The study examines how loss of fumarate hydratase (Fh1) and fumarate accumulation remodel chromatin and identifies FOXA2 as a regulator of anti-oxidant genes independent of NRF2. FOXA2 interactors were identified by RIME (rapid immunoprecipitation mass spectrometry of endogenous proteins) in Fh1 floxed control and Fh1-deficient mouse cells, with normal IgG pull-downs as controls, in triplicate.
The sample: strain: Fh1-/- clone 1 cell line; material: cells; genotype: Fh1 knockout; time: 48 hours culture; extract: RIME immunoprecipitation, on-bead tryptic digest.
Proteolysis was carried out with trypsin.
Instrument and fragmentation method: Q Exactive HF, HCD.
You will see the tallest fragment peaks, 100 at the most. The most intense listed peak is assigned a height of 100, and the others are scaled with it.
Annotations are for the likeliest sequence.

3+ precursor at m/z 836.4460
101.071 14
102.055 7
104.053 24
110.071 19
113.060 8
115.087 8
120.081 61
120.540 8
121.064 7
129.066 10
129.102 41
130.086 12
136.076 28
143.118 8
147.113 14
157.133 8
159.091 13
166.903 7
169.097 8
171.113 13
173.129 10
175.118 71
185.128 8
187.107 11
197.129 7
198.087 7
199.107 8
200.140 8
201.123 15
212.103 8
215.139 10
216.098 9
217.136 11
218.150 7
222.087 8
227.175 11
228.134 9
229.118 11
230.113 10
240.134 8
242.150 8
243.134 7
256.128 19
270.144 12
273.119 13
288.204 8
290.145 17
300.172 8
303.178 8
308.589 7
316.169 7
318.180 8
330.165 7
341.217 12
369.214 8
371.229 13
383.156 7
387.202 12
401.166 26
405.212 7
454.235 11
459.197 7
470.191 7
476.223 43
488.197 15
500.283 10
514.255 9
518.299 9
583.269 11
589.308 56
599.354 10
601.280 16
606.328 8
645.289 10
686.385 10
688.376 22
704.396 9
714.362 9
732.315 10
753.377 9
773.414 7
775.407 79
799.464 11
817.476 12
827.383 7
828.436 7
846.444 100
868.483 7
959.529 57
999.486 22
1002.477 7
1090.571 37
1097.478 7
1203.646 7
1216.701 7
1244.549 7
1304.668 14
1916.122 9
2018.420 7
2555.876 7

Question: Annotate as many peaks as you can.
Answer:
175.12 y1
290.15 y2
476.22 y3
589.31 y4
688.38 y5
775.41 y6
846.44 y7
959.53 y8
1090.57 y9
1203.65 y10
187.11 b2
704.40 b7
817.48 b8
1304.67 b13
273.12 y2-NH3
459.20 y3-NH3
828.44 y7-H2O
169.10 b2-H2O
256.13 b3-H2O
369.21 b4-H2O
686.39 b7-H2O
799.46 b8-H2O
143.12 int GI-CO
157.13 int LA-CO
171.11 int GI
173.13 int SL-CO
185.13 int LA
199.11 int PT
201.12 int SL
227.18 int IL
229.12 int DL
300.17 int LW
316.17 int MLA
318.18 int LFG
371.23 int GILS
401.17 int PTSD
405.21 int SLFG
645.29 int PTSDLM
104.05 M immonium
120.08 F immonium
159.09 W immonium

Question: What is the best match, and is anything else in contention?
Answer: VSSLFGILSPTSDLMLASVLWDR, near certain